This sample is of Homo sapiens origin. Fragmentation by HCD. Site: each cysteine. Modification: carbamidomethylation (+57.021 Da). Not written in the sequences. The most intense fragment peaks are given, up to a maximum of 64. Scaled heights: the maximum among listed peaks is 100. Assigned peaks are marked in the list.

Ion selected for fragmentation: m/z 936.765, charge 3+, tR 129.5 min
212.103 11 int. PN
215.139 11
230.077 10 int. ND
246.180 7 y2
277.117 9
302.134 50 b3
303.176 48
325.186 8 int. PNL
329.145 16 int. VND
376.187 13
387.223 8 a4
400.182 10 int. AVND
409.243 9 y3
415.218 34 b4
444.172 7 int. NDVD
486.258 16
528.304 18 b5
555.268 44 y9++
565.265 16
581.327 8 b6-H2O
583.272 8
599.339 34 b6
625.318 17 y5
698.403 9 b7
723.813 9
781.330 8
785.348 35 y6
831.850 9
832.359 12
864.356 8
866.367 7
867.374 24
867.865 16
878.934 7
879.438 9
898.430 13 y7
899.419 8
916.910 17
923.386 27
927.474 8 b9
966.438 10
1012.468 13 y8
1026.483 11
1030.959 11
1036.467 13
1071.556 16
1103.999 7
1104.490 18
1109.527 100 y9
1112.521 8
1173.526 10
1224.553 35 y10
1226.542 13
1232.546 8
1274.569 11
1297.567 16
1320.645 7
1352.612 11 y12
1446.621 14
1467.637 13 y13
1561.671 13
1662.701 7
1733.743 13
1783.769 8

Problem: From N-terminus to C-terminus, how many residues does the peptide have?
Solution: The peptide has 26 residues.

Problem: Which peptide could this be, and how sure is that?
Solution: SDVILAVNDVDAEDGADPNLCSEYVK
Assignment confidence: very high
Lower-ranked matches: -

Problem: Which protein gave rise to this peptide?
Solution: G2/mitotic-specific cyclin-B1 (CCNB1, P14635), residues 147 to 172.

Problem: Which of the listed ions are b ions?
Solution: b3, b4, b5, b6, b7 and b9.

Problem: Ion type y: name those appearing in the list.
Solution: y2, y3, y5, y6, y7, y8, y9, y10, y12 and y13.

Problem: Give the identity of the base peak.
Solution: Identity of m/z 1109.527: y9 - the last 9 residues (PNLCSEYVK), charge 1+.